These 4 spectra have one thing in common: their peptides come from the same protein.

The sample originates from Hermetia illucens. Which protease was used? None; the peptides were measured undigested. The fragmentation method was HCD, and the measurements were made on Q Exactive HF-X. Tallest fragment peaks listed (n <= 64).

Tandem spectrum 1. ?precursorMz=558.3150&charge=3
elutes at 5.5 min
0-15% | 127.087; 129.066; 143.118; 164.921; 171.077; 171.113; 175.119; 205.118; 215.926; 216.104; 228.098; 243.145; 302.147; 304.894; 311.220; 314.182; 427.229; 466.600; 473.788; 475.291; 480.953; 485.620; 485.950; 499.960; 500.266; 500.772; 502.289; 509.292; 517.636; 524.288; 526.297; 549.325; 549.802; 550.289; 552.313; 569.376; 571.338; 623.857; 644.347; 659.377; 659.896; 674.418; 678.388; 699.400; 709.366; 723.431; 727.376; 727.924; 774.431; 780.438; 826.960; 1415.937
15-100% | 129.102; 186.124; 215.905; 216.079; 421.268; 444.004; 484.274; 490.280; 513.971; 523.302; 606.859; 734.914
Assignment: [+42.0106]-AGGKAGKDSGKAKAKAVS [0.99]
Assigned peaks:
205.118,y2
475.291,y5
674.418,y7
473.788,y10^2
623.857,y13^2
659.377,y14^2
723.431,y15^2
780.438,y17^2
171.077,b2
228.098,b3
427.229,b5
727.376,b8
500.266,b11^2
699.400,b15^2
734.914,b16^2
421.268,y9-H2O^2
709.366,b8-H2O
552.313,parent-H2O^3
500.772,b11^2 M+1

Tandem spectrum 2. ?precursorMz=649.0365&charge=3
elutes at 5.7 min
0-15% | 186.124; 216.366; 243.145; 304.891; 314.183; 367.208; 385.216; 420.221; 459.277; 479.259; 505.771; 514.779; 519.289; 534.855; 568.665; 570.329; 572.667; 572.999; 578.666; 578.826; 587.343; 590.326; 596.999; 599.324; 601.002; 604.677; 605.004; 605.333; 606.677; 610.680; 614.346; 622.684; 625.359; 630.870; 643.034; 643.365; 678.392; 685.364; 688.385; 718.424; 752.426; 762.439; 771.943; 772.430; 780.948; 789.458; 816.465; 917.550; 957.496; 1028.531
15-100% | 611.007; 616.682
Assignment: AGGKAGKDSGKAKAKAVSRSA [0.99]
Assigned peaks:
420.221,y4
519.289,y5
590.326,y6
718.424,y7
789.458,y8
917.550,y9
459.277,y9^2
630.870,y13^2
688.385,y14^2
752.426,y15^2
780.948,y16^2
816.465,y17^2
587.343,y18^3
625.359,y20^3
314.183,b4
385.216,b5
570.329,b7
685.364,b8
479.259,b11^2
514.779,b12^2
578.826,b13^2
614.346,b14^2
678.392,b15^2
772.430,y8-NH3
771.943,y16-H2O^2
367.208,b5-H2O
505.771,b12-H2O^2
605.333,b14-H2O^2
643.034,parent-H2O^3
643.365,parent-NH3^3
243.145,int GGK

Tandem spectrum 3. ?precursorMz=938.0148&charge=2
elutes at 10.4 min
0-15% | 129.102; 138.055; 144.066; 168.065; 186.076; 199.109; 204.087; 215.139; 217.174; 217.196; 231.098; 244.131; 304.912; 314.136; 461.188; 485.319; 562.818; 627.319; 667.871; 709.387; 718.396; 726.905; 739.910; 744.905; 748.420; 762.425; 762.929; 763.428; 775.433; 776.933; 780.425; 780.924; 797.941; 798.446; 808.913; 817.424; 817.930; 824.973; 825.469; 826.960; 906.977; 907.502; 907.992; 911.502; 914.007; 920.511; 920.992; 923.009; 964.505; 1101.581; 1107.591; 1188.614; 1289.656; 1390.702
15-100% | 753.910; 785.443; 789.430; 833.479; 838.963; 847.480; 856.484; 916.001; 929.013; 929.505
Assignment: LKSRTTSHGRVGATAAVY [0.99]
Assigned peaks:
907.502,y9
1101.581,y11
1188.614,y12
1289.656,y13
1390.702,y14
817.424,y16^2
485.319,b4
911.502,b8
562.818,b10^2
726.905,b14^2
762.425,b15^2
797.941,b16^2
847.480,b17^2
808.913,y16-NH3^2
1107.591,b10-NH3
667.871,b13-NH3^2
718.396,b14-NH3^2
753.910,b15-NH3^2
789.430,b16-NH3^2
838.963,b17-NH3^2
929.013,parent-H2O^2
929.505,parent-NH3^2
244.131,int ATA
762.929,b15^2 M+1
763.428,b15^2 M+2
798.446,b16^2 M+1
817.930,y16^2 M+1

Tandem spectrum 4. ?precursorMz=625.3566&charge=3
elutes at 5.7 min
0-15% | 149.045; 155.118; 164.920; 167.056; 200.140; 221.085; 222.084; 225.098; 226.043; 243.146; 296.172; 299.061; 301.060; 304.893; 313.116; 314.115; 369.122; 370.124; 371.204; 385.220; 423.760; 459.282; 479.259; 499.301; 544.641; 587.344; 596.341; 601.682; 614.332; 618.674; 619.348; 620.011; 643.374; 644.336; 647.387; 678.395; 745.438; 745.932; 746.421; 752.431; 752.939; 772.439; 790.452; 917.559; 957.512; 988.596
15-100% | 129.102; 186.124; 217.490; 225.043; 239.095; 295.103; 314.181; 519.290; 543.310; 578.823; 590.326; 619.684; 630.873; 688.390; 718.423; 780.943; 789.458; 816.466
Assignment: GGKAGKDSGKAKAKAVSRSA [0.99]
Assigned peaks:
519.290,y5
590.326,y6
718.423,y7
789.458,y8
917.559,y9
459.282,y9^2
988.596,y10
630.873,y13^2
688.390,y14^2
752.431,y15^2
780.943,y16^2
816.466,y17^2
587.344,y18^3
243.146,b3
314.181,b4
371.204,b5
499.301,b6
614.332,b7
957.512,b11
479.259,b11^2
543.310,b12^2
578.823,b13^2
678.395,b15^2
772.439,y8-NH3
296.172,b4-H2O
619.348,parent-H2O^3
619.684,parent-NH3^3
186.124,int GK
200.140,int KA
752.939,y15^2 M+1

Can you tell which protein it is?
Histone H2A (HERILL_LOCUS12911, A0A7R8V2G8).

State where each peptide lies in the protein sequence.
AGGKAGKDSGKAKAKAVS (2-19), AGGKAGKDSGKAKAKAVSRSA (2-22), GGKAGKDSGKAKAKAVSRSA (3-22), LKSRTTSHGRVGATAAVY (37-54).

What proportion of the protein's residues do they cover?
Residue count: 39 covered of 126 total (31%).